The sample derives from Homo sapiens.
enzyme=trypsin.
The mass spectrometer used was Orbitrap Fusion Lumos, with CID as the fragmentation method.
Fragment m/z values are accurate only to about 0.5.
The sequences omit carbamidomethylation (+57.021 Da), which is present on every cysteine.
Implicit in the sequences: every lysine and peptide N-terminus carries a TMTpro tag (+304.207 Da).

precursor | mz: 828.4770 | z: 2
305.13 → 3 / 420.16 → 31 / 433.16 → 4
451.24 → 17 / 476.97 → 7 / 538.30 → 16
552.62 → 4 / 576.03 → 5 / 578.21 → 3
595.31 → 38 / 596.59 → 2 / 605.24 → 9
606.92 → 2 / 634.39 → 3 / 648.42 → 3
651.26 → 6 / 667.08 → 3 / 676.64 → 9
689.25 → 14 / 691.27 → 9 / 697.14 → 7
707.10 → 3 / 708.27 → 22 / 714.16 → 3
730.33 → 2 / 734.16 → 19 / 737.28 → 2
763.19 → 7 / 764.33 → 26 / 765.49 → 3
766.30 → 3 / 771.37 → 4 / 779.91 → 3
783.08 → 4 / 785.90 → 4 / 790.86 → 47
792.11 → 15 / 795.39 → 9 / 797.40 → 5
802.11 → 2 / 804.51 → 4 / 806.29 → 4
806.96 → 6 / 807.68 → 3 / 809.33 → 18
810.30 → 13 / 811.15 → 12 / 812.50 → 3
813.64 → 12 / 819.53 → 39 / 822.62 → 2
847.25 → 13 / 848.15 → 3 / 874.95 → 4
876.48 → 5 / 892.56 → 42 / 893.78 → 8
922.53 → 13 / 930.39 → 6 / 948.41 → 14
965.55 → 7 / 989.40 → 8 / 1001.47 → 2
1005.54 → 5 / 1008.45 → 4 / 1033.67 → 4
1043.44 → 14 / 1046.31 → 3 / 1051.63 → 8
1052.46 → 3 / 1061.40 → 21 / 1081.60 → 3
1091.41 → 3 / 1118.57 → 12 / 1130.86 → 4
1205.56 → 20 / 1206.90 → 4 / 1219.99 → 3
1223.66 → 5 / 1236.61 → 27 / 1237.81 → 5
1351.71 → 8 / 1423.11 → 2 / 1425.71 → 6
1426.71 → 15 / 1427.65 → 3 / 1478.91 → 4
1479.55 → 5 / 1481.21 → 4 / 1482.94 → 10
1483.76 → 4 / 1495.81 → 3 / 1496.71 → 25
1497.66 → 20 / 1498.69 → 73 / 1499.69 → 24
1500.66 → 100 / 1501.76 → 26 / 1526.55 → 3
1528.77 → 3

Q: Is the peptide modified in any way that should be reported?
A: None.

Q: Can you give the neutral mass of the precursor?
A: That works out to 1654.939 Da: (m/z − 1.00728) × 2.

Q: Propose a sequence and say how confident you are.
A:
1) DGQELTLGSK, near certain

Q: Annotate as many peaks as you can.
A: [(420.16, "b1"), (433.16, "y1-H2O"), (451.24, "y1"), (538.30, "y2"), (578.21, "y3-NH3"), (595.31, "y3"), (605.24, "b3"), (691.27, "y4-NH3"), (708.27, "y4"), (734.16, "b4"), (809.33, "y5"), (819.53, "prec-H2O²⁺"), (847.25, "b5"), (848.15, "b5 isotope"), (922.53, "y6"), (930.39, "b6-H2O"), (948.41, "b6"), (1043.44, "b7-H2O"), (1051.63, "y7"), (1052.46, "y7 isotope"), (1061.40, "b7"), (1118.57, "b8"), (1205.56, "b9"), (1236.61, "y9"), (1237.81, "y9 isotope")]